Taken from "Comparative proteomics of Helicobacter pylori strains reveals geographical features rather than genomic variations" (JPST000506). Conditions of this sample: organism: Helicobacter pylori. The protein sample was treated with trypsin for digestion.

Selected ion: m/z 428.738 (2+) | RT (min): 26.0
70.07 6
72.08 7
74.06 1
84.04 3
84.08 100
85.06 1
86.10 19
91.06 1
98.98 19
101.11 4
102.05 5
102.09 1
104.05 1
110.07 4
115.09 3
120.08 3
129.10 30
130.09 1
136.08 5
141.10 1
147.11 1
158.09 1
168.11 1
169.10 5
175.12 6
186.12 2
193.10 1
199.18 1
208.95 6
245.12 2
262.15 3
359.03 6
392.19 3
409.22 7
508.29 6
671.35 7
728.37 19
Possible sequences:
#1 KGYVFSR (prob. 99%)
Modified residues: none
Theoretical neutral mass: 855.4603 Da
Explained intensity: 62%
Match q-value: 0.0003
Protein: Transcriptional regulatory protein ArsR (arsR, O24973)
Location: 167-173
Organism: Helicobacter pylori
Precursor neutral mass: 855.461 Da
Ions assigned: 175.12 is y1, 262.15 is y2, 409.22 is y3, 508.29 is y4, 671.35 is y5, 728.37 is y6, 186.12 is b2, 158.09 is y1-NH3, 245.12 is y2-NH3, 392.19 is y3-NH3, 168.11 is b2-H2O, 169.10 is b2-NH3, 101.11 is a1, 72.08 is imm(V), 84.08 is imm(K-NH3), 120.08 is imm(F), 136.08 is imm(Y)